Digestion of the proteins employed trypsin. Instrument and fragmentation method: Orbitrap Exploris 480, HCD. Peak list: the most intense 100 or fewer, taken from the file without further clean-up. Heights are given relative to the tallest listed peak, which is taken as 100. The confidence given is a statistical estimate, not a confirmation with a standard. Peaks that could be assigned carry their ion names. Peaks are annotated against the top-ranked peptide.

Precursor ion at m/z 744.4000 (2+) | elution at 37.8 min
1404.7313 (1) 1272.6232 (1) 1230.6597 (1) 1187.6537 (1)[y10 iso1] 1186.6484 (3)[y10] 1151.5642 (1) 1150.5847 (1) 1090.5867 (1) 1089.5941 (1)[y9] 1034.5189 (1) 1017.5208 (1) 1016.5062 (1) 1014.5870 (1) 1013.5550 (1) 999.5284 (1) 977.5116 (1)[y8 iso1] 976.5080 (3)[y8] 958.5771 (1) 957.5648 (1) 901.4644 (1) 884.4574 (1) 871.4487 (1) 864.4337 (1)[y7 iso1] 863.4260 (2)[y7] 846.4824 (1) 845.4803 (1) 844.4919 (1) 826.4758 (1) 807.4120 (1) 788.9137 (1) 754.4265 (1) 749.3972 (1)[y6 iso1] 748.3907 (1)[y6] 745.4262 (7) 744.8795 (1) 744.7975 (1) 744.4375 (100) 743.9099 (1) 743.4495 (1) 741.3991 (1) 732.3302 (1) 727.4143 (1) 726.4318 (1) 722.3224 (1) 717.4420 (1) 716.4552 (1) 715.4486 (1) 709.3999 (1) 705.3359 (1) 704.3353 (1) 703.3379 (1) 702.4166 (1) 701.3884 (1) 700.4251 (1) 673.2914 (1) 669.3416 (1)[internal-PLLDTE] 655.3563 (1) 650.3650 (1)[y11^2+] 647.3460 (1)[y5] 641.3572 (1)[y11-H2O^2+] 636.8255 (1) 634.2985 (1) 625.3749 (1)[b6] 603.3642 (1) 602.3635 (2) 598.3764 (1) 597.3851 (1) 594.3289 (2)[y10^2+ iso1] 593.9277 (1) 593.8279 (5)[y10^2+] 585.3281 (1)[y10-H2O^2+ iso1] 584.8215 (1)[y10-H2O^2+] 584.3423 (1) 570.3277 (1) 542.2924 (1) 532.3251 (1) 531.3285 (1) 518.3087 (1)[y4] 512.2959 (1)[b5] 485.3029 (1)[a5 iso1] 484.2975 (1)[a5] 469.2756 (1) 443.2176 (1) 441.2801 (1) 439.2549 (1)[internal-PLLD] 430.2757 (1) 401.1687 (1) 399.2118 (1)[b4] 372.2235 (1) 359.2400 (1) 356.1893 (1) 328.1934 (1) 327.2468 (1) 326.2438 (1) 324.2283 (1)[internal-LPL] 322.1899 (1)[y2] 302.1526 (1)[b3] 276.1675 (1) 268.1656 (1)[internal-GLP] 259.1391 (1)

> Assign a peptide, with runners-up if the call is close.
MGLPLLDTEPVFR, 99%
Probable co-eluting peptide: VLIVDDVASSGDTLELATALAR/3 at m/z 743.74, with b3 326.2438, y3 359.2400, y4 430.2757, y5 531.3285, y6 602.3635, y7 715.4486, y8 844.4919, y14 1404.7313